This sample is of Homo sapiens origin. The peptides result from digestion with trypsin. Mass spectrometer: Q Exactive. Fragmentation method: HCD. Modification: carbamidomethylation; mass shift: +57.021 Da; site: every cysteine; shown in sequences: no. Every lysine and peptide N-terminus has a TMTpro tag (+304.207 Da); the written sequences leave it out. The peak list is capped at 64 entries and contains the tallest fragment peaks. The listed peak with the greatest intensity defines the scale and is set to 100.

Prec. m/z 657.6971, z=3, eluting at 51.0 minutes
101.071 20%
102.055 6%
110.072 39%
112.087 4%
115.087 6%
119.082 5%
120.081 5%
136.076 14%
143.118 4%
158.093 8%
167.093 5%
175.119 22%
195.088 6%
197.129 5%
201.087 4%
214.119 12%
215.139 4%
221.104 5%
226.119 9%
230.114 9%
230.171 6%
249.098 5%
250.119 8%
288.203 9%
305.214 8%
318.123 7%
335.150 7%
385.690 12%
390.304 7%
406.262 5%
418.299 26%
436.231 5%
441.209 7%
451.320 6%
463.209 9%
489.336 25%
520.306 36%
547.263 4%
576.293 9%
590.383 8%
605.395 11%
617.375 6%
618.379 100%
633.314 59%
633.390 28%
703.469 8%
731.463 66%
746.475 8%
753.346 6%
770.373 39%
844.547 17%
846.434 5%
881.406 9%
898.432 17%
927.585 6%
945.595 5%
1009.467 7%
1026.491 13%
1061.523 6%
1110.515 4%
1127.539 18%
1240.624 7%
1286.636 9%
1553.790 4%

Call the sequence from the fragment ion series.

Converting the precursor at m/z 657.6971 (3+) to neutral mass gives 1970.069 Da.

From a start of water plus a proton (19.018), the y ions read from the C-terminal end:
y1 175.119: +156.101 = R
y2 335.150: +160.031 = C(+57.02)
y3 463.209: +128.059 = Q
y4 576.293: +113.084 = L/I
y5 633.314: +57.021 = G
y6 770.373: +137.059 = H
y7 898.432: +128.059 = Q
y8 1026.491: +128.059 = Q
y9 1127.539: +101.048 = T
y10 1240.624: +113.085 = L/I
y ion 1553.790: +313.166 = a stretch that the mass alone does not identify
Taking the last y ion from MH+ leaves 417.29 = L/I with the terminal +304.21

The b series goes from the N-terminus, and its starting value is a proton (1.007):
b1 418.299: +417.292 = L/I with the terminal +304.21
b2 489.336: +71.037 = A
b3 618.379: +129.043 = E
b4 731.463: +113.084 = L/I
b5 844.547: +113.084 = L/I
b6 945.595: +101.048 = T

The peptide matched here is LAELLTQQHGLQCR; its mass is calculated as 1970.069 Da. Note that the steps do not separate L from I.

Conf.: almost certain, 99%
Matched peaks:
618.379: b3
731.463: b4
633.314: y5
110.072: H immonium
770.373: y6
418.299: b1
489.336: b2
175.119: y1
101.071: Q immonium
1127.539: y9
898.432: y7
844.547: b5
1026.491: y8
385.690: y6++
463.209: y3
230.114: int TQ
881.406: y7-NH3
576.293: y4
590.383: a3
703.469: a4
305.214: tag ion
158.093: y1-NH3
335.150: y2
318.123: y2-NH3
390.304: a1
441.209: y7-NH3++
1240.624: y10
1009.467: y8-NH3
102.055: E immonium
195.088: int HG
927.585: b6-H2O
753.346: y6-NH3
436.231: int QHGL
945.595: b6
167.093: int HG-CO
197.129: int LT-H2O
1110.515: y9-NH3
215.139: int LT
201.087: int AE
1553.790: y13
112.087: R-NH3 immonium